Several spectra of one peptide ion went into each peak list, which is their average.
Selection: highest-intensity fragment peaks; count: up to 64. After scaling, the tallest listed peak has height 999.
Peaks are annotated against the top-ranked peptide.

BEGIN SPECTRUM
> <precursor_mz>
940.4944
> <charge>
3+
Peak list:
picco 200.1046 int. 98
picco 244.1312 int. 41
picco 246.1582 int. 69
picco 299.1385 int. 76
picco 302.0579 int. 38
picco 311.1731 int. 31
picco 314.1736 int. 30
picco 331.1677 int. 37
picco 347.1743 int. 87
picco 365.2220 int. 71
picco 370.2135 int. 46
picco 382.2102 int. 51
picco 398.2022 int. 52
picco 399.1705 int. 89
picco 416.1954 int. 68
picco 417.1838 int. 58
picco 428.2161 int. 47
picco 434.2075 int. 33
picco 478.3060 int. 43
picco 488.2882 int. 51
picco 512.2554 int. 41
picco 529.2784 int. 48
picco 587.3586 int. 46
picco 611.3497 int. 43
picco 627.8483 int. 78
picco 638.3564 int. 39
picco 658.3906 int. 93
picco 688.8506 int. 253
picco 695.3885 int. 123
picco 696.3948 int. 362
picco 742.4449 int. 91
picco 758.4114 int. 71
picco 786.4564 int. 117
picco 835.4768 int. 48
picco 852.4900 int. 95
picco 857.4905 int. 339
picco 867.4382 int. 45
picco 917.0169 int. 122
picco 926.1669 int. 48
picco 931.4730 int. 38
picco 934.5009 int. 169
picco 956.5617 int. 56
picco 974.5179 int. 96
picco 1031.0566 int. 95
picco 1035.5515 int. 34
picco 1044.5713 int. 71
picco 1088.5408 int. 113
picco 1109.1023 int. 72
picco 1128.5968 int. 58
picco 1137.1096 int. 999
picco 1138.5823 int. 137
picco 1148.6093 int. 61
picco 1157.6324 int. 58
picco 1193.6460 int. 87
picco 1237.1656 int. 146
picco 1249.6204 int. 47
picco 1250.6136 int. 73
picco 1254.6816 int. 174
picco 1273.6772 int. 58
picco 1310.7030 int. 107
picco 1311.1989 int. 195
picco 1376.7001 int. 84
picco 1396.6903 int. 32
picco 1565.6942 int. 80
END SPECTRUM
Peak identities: y13^2 742.44; y15^2 +AD 835.48; y16^2 +Y 917.02; y17^2 +D 974.52; y18^2 +I 1031.06; y20^2 +PD 1137.11; y21^2 +L 1193.65; y22^2 +S 1237.17; y23^2 +F 1310.70; b2 +QA 200.10; b3 +F 347.17; b4 +S 434.21; y20-17^2 1128.60; b4-18 416.20; b4-17 417.18; b5-18 529.28; parent-18^3 934.50; y23^2 iso1 1311.20
Putative peptide: QAFSLPDIDYADISQREQLAAALKR
Certainty: 90%
Alternative assignments: none close
Modifications: none; Protein: Protein YhjR (yhjR, P0ADJ3); Location: 27-51; Taxon: Escherichia coli; Order not fixed by the main ion series: Q1-A2, P6-D7, A11-D12, I13-R25

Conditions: Organism(s): Escherichia coli. Fragmentation by HCD.